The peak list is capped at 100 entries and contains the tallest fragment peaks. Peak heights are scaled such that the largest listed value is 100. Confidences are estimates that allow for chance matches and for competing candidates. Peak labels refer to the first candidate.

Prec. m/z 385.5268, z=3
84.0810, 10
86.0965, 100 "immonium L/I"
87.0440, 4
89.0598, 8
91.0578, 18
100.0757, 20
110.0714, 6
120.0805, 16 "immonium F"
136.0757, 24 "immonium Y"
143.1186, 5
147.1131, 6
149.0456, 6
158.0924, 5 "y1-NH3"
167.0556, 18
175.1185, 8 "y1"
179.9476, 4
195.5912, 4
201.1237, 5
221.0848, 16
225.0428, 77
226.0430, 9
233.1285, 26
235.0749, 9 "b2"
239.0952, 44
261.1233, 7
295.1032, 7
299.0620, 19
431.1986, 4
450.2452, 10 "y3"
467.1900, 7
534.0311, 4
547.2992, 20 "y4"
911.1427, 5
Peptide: SM[Oxidation]PYLPQFR
Probability correct: 98%
Precursor mass error: -0.4 ppm
Matched intensity: 36%
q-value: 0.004
Stretches of unproven order: S1-M2, P3-L5, Q7-F8

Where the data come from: The enzyme used for digestion was trypsin.